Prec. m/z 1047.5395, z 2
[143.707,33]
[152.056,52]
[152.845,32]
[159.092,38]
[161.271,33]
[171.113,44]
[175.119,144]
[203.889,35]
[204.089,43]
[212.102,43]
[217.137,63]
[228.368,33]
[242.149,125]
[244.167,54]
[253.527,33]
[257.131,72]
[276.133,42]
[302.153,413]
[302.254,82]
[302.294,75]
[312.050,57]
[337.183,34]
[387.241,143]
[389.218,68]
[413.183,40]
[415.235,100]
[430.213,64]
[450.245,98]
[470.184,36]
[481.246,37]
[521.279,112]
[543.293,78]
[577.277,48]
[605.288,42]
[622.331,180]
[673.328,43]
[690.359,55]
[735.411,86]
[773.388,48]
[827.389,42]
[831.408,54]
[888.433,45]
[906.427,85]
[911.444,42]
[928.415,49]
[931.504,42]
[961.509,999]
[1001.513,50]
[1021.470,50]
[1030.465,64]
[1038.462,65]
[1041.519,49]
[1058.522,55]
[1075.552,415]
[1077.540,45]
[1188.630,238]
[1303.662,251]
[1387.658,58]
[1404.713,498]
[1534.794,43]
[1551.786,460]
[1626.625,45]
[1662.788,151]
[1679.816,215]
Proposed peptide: LGMIQFTDLNPELTAFQR
P(correct): 99%
Formula: C94H148N24O28S | Monoisotopic mass: 2093.0616 Da | Precursor error: +1.4 ppm | Explained intensity: 78% | Cleavages seen: 14 of 17 | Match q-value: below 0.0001 | From protein: V-type proton ATPase subunit a (Esi_0002_0045, D7FPY6) | Taxon: Ectocarpus siliculosus
What each peak is: y1 +R = 175.12; y3 +FQ = 450.25; y4 +A = 521.28; y5 +T = 622.33; y6 +L = 735.41; y8 +PE = 961.51; y9 +N = 1075.55; y10 +L = 1188.63; y11 +D = 1303.66; y12 +T = 1404.71; y13 +F = 1551.79; y14 +Q = 1679.82; b2 +LG = 171.11; b3 +M = 302.15; b4 +I = 415.24; b5 +Q = 543.29; b6 +F = 690.36; b8 +TD = 906.43; y9-NH3 = 1058.52; y12-NH3 = 1387.66; y14-NH3 = 1662.79; y14-H2O^2+ = 831.41; b6-NH3 = 673.33; b7-H2O = 773.39; b8-H2O = 888.43; b9-H2O = 1001.51; a4 = 387.24; internal-NP = 212.10; internal-IQ = 242.15; internal-QF = 276.13; internal-IQF = 389.22; internal-GMIQ = 430.21

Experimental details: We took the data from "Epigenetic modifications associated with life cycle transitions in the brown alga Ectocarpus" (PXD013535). Sample source (organism): Ectocarpus siliculosus. The sample: strain: Ec32; material: histones from isolated nuclei; extract: acid-extracted histones, SDS-PAGE gel band, protease digest. Cleaved with trypsin. Spectra were acquired by HCD fragmentation; the instrument was Q Exactive HF-X.